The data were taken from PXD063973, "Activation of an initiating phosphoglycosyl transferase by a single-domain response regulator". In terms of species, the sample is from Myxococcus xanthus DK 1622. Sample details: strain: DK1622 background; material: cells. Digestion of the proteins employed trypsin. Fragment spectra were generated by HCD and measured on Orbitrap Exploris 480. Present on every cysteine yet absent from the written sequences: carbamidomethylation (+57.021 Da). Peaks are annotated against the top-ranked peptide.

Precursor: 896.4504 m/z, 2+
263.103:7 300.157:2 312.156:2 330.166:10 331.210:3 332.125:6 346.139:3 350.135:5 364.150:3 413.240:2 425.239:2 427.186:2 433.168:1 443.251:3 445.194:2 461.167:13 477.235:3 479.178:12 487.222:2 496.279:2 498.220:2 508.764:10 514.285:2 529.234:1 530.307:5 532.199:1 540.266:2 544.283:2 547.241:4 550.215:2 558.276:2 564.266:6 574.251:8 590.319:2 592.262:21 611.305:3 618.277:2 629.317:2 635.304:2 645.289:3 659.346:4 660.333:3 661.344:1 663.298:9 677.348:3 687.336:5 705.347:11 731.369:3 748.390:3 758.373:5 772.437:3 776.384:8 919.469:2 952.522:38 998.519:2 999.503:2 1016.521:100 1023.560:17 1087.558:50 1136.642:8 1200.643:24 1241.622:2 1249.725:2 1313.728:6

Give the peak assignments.
1016.521 is y9, 1087.558 is y10, 952.522 is y9-CH4SO, 1200.643 is y11, 592.262 is b5, 1023.560 is y10-CH4SO, 461.167 is b4-H2O, 479.178 is b4, 705.347 is b6, 508.764 is y9 2+, 330.166 is int. SEL, 776.384 is b7, 1136.642 is y11-CH4SO, 574.251 is b5-H2O, 263.103 is b2, 1313.728 is y12, 564.266 is a5, 332.125 is b3-H2O, 530.307 is y5, 350.135 is b3, 758.373 is b7-H2O, 687.336 is b6-H2O, 659.346 is y6, 477.235 is int. FSEL, 748.390 is a7, 364.150 is int. FSE, 443.251 is int. SELL, 331.210 is y3, 346.139 is int. FSE-H2O, 772.437 is y7, 677.348 is a6, 312.156 is int. SEL-H2O, 544.283 is y10 2+, 919.469 is y8, 1249.725 is y12-CH4SO, 487.222 is int. PM[Oxidation]LE, 999.503 is y9-NH3, 998.519 is y9-H2O

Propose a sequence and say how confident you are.
DFSELLAPM[Oxidation]LEAQGVR
Certainty: 0.99
Lower-ranked matches: none in contention

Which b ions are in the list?
b2, b3, b4, b5, b6 and b7.

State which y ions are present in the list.
y3, y5, y6, y7, y8, y9, y10, y11 and y12.

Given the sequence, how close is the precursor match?
m/z calculated: 896.4509. Resulting error: -0.6 ppm.

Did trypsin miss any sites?
Missed cleavages: none.